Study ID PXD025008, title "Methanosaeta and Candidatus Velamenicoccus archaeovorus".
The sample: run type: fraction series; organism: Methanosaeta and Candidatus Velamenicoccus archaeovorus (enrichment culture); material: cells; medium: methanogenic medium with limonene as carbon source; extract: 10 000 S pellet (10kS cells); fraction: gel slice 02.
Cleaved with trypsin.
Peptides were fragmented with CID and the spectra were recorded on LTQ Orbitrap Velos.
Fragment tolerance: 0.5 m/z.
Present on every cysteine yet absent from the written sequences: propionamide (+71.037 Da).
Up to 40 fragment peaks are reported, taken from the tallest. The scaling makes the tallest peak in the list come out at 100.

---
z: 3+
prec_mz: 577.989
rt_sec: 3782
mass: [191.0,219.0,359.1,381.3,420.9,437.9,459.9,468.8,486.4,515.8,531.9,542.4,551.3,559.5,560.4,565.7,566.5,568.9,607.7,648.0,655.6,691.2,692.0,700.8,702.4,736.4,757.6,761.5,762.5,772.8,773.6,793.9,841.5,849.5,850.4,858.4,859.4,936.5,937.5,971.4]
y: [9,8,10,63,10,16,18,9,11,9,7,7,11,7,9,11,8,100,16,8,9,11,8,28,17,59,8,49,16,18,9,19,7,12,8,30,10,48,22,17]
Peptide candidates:
1) LSALENTELPLIYAGK [0.90]
Elemental formula: C79H130N18O25
Share of listed intensity explained: 36%
Order not fixed by the main ion series: L1-E8, P10-L11, Y13-G15
Assigned peaks: 381.3: y7 2+, 420.9: b8-H2O 2+, 437.9: y8 2+ or y4, 486.4: b9 2+, 551.3: y5, 648.0: b12 2+, 757.6: y14-H2O 2+, 761.5: y7, 762.5: y7 iso1, 793.9: b15 2+, 841.5: b8-NH3, 858.4: b8, 859.4: b8 iso1, 971.4: b9